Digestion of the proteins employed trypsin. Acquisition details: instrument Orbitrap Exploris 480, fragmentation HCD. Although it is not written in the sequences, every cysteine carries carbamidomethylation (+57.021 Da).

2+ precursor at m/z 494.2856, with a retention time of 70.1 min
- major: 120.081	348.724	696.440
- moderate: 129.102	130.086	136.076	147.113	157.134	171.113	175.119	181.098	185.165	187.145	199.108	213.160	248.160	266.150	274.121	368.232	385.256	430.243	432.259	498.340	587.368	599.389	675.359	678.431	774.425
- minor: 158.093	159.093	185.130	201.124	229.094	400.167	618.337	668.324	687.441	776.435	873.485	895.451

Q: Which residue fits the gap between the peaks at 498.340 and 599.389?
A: The gap comes to 101.049. The residue that fits is threonine (T), residue mass 101.048.

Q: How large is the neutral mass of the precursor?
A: 986.557 Da; that is (m/z − 1.00728) times 2.

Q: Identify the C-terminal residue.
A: Arginine, i.e. R.

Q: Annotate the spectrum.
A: 120.081 = F immonium; 696.440 = y6+; 348.724 = y6++; 599.389 = y5+; 385.256 = y3+; 175.119 = y1+; 498.340 = y4+; 274.121 = b3-H2O+; 368.232 = y3-NH3+; 171.113 = int PT-CO; 199.108 = int PT; 678.431 = y6-H2O+; 181.098 = int PT-H2O; 158.093 = y1-NH3+

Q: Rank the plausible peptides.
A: {"GSFPTLPLR": "99%"}

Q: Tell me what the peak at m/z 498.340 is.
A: m/z: 498.340 | Ion: y4+ | Description: the last 4 residues (LPLR), charge 1+

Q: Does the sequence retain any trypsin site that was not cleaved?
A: No missed cleavages.

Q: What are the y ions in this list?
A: y1, y3, y4, y5 and y6.

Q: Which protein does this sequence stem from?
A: Nuclear GTP-binding protein nug1 (NUG1, A0ABP0B7F9, Sporothrix eucalyptigena), residues 272 to 280; the same sequence is also encoded elsewhere (other genes: 1).